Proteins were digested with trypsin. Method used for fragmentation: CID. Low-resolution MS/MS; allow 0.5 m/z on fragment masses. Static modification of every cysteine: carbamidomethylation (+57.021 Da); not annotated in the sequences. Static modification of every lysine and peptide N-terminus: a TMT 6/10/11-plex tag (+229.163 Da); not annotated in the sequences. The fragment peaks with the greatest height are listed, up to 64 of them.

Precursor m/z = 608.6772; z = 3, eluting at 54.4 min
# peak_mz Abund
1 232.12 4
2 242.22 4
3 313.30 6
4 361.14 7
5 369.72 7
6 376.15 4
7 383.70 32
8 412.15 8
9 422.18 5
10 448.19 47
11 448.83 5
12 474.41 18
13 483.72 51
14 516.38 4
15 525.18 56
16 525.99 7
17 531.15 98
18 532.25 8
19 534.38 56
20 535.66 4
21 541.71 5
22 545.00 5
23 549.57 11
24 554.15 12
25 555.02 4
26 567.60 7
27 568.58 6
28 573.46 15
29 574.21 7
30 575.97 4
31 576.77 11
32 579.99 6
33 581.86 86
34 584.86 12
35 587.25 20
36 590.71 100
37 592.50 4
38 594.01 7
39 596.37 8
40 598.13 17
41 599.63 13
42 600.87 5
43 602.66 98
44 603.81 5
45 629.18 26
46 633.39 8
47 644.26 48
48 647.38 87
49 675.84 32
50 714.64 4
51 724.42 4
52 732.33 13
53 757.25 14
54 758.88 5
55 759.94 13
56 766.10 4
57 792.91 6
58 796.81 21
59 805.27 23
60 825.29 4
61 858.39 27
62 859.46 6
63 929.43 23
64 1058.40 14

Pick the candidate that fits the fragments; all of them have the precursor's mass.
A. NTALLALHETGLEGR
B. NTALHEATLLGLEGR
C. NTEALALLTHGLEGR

Select B (NTALHEATLLGLEGR).

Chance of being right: 99%
Fragment ions: 590.71: b9++; 531.15: y5+; 602.66: precursor-H2O+++; 647.38: b10++; 581.86: b9-H2O++; 525.18: b8-H2O++; 534.38: b8++; 483.72: b7++; 644.26: y6+; 448.19: b6++; 383.70: b5++; 675.84: b11++; 858.39: y8+; 629.18: b4+; 929.43: y9+; 796.81: b13++; 598.13: y11++; 757.25: y7+; 1058.40: y10+; 532.25: y5+ iso1; 361.14: y3+; 859.46: y8+ iso1; 232.12: y2+; 516.38: b3+; 825.29: b14++